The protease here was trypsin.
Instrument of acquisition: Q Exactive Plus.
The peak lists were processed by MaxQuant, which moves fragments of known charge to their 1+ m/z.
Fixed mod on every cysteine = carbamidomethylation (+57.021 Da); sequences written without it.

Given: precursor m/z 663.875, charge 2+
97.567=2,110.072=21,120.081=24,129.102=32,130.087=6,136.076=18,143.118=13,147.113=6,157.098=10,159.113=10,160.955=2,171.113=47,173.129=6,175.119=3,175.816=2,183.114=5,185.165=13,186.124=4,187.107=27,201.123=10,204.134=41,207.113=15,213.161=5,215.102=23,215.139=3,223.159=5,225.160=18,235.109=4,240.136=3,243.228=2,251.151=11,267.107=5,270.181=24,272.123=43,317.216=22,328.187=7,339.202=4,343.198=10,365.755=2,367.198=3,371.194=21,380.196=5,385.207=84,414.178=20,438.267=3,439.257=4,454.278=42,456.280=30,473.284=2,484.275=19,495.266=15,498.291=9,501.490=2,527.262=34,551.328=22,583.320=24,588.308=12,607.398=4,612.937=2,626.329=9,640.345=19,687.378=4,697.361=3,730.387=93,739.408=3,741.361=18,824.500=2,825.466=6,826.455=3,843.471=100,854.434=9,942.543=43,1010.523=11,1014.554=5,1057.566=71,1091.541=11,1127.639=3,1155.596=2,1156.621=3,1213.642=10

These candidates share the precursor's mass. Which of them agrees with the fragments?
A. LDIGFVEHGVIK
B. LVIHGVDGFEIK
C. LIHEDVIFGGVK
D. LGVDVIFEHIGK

Pick D, LGVDVIFEHIGK. Matched b and y ions by option: 2 for A, 3 for B, 3 for C and 16 for D.

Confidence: very strong
Interpreted peaks:
| m/z | ion |
|---|---|
| 147.113 | y1 |
| 204.134 | y2 |
| 317.216 | y3 |
| 454.278 | y4 |
| 583.320 | y5 |
| 730.387 | y6 |
| 843.471 | y7 |
| 942.543 | y8 |
| 1057.566 | y9 |
| 1156.621 | y10 |
| 1213.642 | y11 |
| 171.113 | b2 |
| 270.181 | b3 |
| 385.207 | b4 |
| 484.275 | b5 |
| 1010.523 | b9 |
| 129.102 | y1-18 |
| 130.087 | y1-17 |
| 186.124 | y2-18 |
| 187.107 | y2-17 |
| 825.466 | y7-18 |
| 826.455 | y7-17 |
| 367.198 | b4-18 |
| 143.118 | a2 |
| 456.280 | a5 |
| 157.098 | int GV |
| 185.165 | int VI-28 |
| 213.161 | int VI |
| 215.102 | int VD |
| 251.151 | int HI |
| 267.107 | int EH |
| 272.123 | int GVD |
| 328.187 | int DVI |
| 371.194 | int GVDV |
| 380.196 | int EHI |
| 414.178 | int FEH |
| 527.262 | int IFEH |
| 110.072 | Imm-H |
| 120.081 | Imm-F |